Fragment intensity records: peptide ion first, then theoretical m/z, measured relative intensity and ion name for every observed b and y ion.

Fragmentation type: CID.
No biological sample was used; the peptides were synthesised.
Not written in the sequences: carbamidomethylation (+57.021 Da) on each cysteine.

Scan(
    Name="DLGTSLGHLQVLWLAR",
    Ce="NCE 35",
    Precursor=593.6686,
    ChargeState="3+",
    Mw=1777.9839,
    peaks=[(775.944, 1.000, "y14++"), (767.425, 0.330, "b14++"), (696.909, 0.180, "y12++"), (511.767, 0.140, "b10++"), (545.319, 0.100, "y4"), (229.118, 0.070, "b2"), (747.433, 0.060, "y13++"), (653.393, 0.050, "y11++"), (658.404, 0.050, "y5"), (561.301, 0.040, "b11++"), (617.843, 0.040, "b12++"), (359.240, 0.030, "y3"), (387.187, 0.030, "b4"), (710.883, 0.030, "b13++"), (757.472, 0.030, "y6"), (329.705, 0.020, "y5++"), (246.156, 0.010, "y2"), (286.140, 0.010, "b3"), (568.340, 0.010, "y9++")]
)

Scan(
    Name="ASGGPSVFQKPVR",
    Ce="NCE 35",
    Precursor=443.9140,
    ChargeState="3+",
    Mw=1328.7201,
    peaks=[(586.333, 1.000, "y11++"), (629.849, 0.255, "y12++"), (159.076, 0.216, "b2"), (557.822, 0.196, "y10++"), (273.119, 0.078, "b4"), (387.735, 0.039, "y6++"), (627.394, 0.039, "y5"), (371.240, 0.020, "y3")]
)

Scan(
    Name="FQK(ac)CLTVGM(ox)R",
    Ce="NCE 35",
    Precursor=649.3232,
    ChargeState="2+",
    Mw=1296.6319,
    peaks=[(1022.512, 1.000, "y8"), (852.407, 0.970, "y7"), (379.176, 0.770, "y3"), (579.292, 0.740, "y5"), (446.240, 0.630, "b3"), (478.244, 0.460, "y4"), (511.760, 0.450, "y8++"), (692.376, 0.380, "y6"), (276.134, 0.290, "b2"), (606.270, 0.260, "b4"), (719.354, 0.230, "b5"), (575.789, 0.200, "y9++"), (919.471, 0.200, "b7"), (820.402, 0.170, "b6"), (1123.527, 0.090, "b9"), (322.154, 0.070, "y2"), (562.267, 0.060, "b9++"), (410.705, 0.050, "b6++"), (488.750, 0.040, "b8++"), (976.492, 0.040, "b8"), (460.239, 0.020, "b7++"), (346.692, 0.010, "y6++"), (360.181, 0.010, "b5++")]
)

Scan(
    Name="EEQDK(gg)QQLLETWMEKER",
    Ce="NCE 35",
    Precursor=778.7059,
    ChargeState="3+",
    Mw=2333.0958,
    peaks=[(974.483, 1.000, "y14++"), (916.970, 0.893, "y13++"), (667.842, 0.536, "y10++"), (692.340, 0.500, "y5"), (490.237, 0.393, "y7++"), (554.758, 0.321, "y8++"), (611.300, 0.286, "y9++"), (795.901, 0.286, "y12++"), (731.872, 0.214, "y11++"), (878.419, 0.179, "y6"), (979.467, 0.179, "y7"), (1038.513, 0.179, "y15++"), (1103.034, 0.179, "y16++"), (1108.509, 0.179, "y8"), (432.257, 0.143, "y3"), (561.299, 0.143, "y4"), (304.162, 0.071, "y2"), (439.713, 0.071, "y6++"), (678.326, 0.071, "b10++"), (728.849, 0.071, "b11++"), (744.316, 0.071, "b5"), (1080.499, 0.071, "b16++"), (1221.593, 0.071, "y9"), (500.720, 0.036, "b7++"), (502.178, 0.036, "b4")]
)

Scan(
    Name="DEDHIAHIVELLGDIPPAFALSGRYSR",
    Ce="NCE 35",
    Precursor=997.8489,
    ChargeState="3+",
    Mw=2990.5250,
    peaks=[(1191.650, 1.000, "y22++"), (717.896, 0.520, "y13++"), (1156.131, 0.480, "y21++"), (1031.060, 0.440, "y19++"), (661.354, 0.340, "y12++"), (1248.192, 0.290, "y23++"), (917.005, 0.280, "y17++"), (1557.754, 0.190, "b14"), (931.427, 0.170, "b8"), (981.526, 0.170, "y18++"), (1087.602, 0.170, "y20++"), (610.247, 0.130, "b5"), (497.163, 0.120, "b4"), (860.462, 0.110, "y16++"), (681.284, 0.100, "b6"), (803.920, 0.100, "y15++"), (818.343, 0.090, "b7"), (1159.538, 0.090, "b10"), (1272.622, 0.080, "b11"), (775.410, 0.070, "y14++"), (779.381, 0.070, "b14++"), (1434.785, 0.070, "y13"), (968.494, 0.060, "b18++"), (1030.495, 0.060, "b9"), (1316.722, 0.060, "y24++"), (1670.838, 0.060, "b15"), (932.976, 0.050, "b17++"), (1321.701, 0.050, "y12"), (1385.706, 0.050, "b12"), (612.828, 0.040, "y11++"), (884.449, 0.040, "b16++"), (1134.089, 0.040, "b21++"), (1224.648, 0.040, "y11"), (564.301, 0.030, "y10++"), (636.815, 0.030, "b11++"), (835.923, 0.030, "b15++"), (838.453, 0.030, "y7"), (909.490, 0.030, "y8"), (1056.558, 0.030, "y9"), (1127.596, 0.030, "y10"), (1177.605, 0.030, "b22++"), (1206.116, 0.030, "b23++"), (1409.214, 0.030, "b26++"), (515.751, 0.020, "b9++"), (528.783, 0.020, "y9++"), (580.273, 0.020, "b10++"), (581.315, 0.020, "y4"), (693.357, 0.020, "b12++"), (721.867, 0.020, "b13++"), (725.369, 0.020, "y6"), (1042.028, 0.020, "b19++"), (1077.547, 0.020, "b20++"), (1284.166, 0.020, "b24++"), (1442.727, 0.020, "b13"), (638.337, 0.010, "y5"), (1365.698, 0.010, "b25++")]
)

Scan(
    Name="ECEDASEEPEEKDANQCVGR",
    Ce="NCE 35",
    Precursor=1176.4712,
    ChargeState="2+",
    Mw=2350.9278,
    peaks=[(1402.638, 1.000, "y12"), (909.900, 0.670, "y16++"), (804.378, 0.470, "y7"), (1531.681, 0.270, "y13"), (919.405, 0.260, "y8"), (1047.500, 0.240, "y9"), (1111.950, 0.130, "y19++"), (701.823, 0.110, "y12++"), (733.341, 0.100, "y6"), (967.413, 0.100, "y17++"), (1548.564, 0.100, "b13"), (874.381, 0.090, "y15++"), (950.304, 0.090, "b8"), (1305.585, 0.070, "y11"), (491.239, 0.050, "y4"), (619.298, 0.050, "y5"), (1747.755, 0.050, "y15"), (766.344, 0.040, "y13++"), (1031.935, 0.040, "y18++"), (1660.723, 0.040, "y14"), (821.262, 0.030, "b7"), (830.865, 0.030, "y14++"), (605.187, 0.020, "b5"), (692.219, 0.020, "b6"), (1433.537, 0.020, "b12"), (1619.601, 0.020, "b14"), (1818.792, 0.020, "y16"), (1733.644, 0.010, "b15")]
)

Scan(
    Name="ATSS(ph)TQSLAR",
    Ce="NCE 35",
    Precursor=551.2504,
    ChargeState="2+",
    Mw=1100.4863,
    peaks=[(446.272, 1.000, "y4"), (465.208, 0.820, "y8++"), (246.156, 0.720, "y2"), (574.331, 0.650, "y5"), (515.732, 0.420, "y9++"), (929.409, 0.360, "y8"), (656.229, 0.270, "b6"), (175.119, 0.260, "y1"), (359.240, 0.260, "y3"), (842.377, 0.250, "y7"), (675.378, 0.220, "y6"), (427.122, 0.210, "b4"), (173.092, 0.150, "b2"), (338.193, 0.130, "y6++"), (927.382, 0.130, "b9"), (421.692, 0.110, "y7++"), (856.345, 0.110, "b8"), (743.261, 0.070, "b7"), (260.124, 0.040, "b3"), (287.669, 0.020, "y5++")]
)

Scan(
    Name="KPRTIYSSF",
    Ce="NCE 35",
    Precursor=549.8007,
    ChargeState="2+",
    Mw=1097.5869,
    peaks=[(467.261, 1.000, "b8++"), (759.451, 0.410, "b6"), (970.499, 0.390, "y8"), (253.118, 0.250, "y2"), (596.388, 0.240, "b5"), (423.745, 0.230, "b7++"), (846.483, 0.170, "b7"), (380.229, 0.130, "b6++"), (166.086, 0.120, "y1"), (503.214, 0.070, "y4"), (873.446, 0.070, "y7"), (933.515, 0.070, "b8"), (340.150, 0.060, "y3"), (717.345, 0.050, "y6"), (485.753, 0.040, "y8++"), (226.155, 0.030, "b2"), (382.256, 0.030, "b3"), (483.304, 0.020, "b4"), (616.298, 0.020, "y5"), (242.156, 0.010, "b4++"), (437.227, 0.010, "y7++")]
)

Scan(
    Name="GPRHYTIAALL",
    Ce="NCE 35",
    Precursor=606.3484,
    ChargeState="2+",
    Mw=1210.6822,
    peaks=[(540.801, 1.000, "b10++"), (484.259, 0.730, "b9++"), (448.741, 0.080, "b8++"), (967.511, 0.060, "b9"), (825.437, 0.050, "b7"), (577.838, 0.040, "y10++"), (896.474, 0.030, "b8"), (245.186, 0.020, "y2"), (712.353, 0.020, "b6"), (387.260, 0.010, "y4"), (500.344, 0.010, "y5")]
)

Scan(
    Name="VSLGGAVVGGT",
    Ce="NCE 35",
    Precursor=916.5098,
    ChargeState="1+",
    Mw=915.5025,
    peaks=[(797.452, 1.000, "b10"), (740.430, 0.900, "b9"), (683.409, 0.550, "b8"), (584.340, 0.430, "b7"), (730.409, 0.150, "y9"), (485.272, 0.110, "b6"), (617.325, 0.070, "y8"), (817.441, 0.030, "y10"), (414.235, 0.020, "b5"), (432.245, 0.020, "y5"), (503.282, 0.020, "y6"), (560.304, 0.020, "y7")]
)

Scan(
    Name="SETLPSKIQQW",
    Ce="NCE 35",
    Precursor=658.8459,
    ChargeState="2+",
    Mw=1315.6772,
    peaks=[(886.478, 1.000, "y7"), (556.801, 0.260, "b10++"), (984.536, 0.250, "b9"), (1112.595, 0.180, "b10"), (318.130, 0.160, "b3"), (431.214, 0.160, "b4"), (856.477, 0.120, "b8"), (333.156, 0.090, "y2"), (443.743, 0.080, "y7++"), (550.809, 0.070, "y9++"), (205.097, 0.050, "y1"), (999.562, 0.050, "y8"), (217.082, 0.040, "b2"), (461.214, 0.040, "y3"), (500.285, 0.040, "y8++"), (574.298, 0.040, "y4"), (615.298, 0.040, "b6"), (1100.610, 0.040, "y9"), (528.266, 0.030, "b5"), (702.393, 0.030, "y5"), (743.393, 0.030, "b7"), (789.425, 0.030, "y6"), (395.216, 0.020, "y6++"), (492.772, 0.020, "b9++"), (428.742, 0.010, "b8++")]
)

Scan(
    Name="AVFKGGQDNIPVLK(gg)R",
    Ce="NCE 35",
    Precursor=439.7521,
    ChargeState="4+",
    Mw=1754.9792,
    peaks=[(529.298, 1.000, "y13+++"), (363.735, 0.270, "y5++"), (726.462, 0.100, "y5"), (515.769, 0.070, "b10++"), (171.113, 0.050, "b2"), (417.257, 0.040, "y2"), (459.227, 0.030, "b9++"), (562.321, 0.030, "y14+++"), (629.409, 0.030, "y4"), (420.277, 0.020, "y6++"), (564.296, 0.020, "b11++"), (265.674, 0.010, "y3++"), (480.276, 0.010, "y12+++"), (534.812, 0.010, "y8++"), (613.830, 0.010, "b12++"), (655.862, 0.010, "y11++"), (917.448, 0.010, "b9")]
)